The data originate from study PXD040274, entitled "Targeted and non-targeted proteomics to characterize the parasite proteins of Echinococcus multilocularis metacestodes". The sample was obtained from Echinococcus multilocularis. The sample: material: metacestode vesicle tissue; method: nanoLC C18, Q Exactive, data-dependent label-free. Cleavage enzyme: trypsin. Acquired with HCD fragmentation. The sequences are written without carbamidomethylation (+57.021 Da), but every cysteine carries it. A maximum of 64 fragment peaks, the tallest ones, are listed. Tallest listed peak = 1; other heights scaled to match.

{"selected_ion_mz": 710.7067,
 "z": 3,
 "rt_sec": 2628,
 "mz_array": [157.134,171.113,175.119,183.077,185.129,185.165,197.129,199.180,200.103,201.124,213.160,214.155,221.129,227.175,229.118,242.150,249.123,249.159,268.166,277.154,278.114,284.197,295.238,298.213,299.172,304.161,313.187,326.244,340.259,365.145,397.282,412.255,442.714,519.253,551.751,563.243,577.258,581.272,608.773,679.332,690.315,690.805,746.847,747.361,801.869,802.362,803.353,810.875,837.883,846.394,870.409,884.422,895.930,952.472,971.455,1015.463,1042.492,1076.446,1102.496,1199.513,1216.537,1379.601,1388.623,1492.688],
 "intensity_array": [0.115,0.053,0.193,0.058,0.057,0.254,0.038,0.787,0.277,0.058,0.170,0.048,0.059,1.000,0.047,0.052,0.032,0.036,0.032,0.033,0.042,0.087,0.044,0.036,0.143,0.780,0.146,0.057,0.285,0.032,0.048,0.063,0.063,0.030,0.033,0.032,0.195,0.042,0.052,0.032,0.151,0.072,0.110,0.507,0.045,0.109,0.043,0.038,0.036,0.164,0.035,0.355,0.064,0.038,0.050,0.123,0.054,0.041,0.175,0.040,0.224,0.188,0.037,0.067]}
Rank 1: LLLVAQLYNSMHGLGTDER [near certain, 99%]
Mods: none; Molecular formula: C93H152N26O29S; Theoretical neutral mass: 2129.0939 Da; Precursor error: +2.0 ppm; Bonds covered: 14 of 18; Source protein: Annexin (EmuJ_000041300, A0A087VX61)
Fragment assignments:
175.119 y1
304.161 y2
577.258 y5
747.361 y7
884.422 y8
442.714 y8²⁺
1015.463 y9
1102.496 y10
551.751 y10²⁺
1216.537 y11
608.773 y11²⁺
1379.601 y12
1492.688 y13
746.847 y13²⁺
810.875 y14²⁺
846.394 y15²⁺
895.930 y16²⁺
952.472 y17²⁺
227.175 b2
340.259 b3
1199.513 y11-NH3
801.869 y14-H2O²⁺
802.362 y14-NH3²⁺
837.883 y15-NH3²⁺
199.180 a2
171.113 int VA
185.165 int LV-CO
200.103 int AQ
213.160 int LV
214.155 int QL-CO
242.150 int QL
249.159 int LY-CO
277.154 int LY
278.114 int YN
284.197 int LVA
299.172 int VAQ
313.187 int AQL
326.244 int LLV
365.145 int YNS
397.282 int LLVA
412.255 int LVAQ
519.253 int QLYN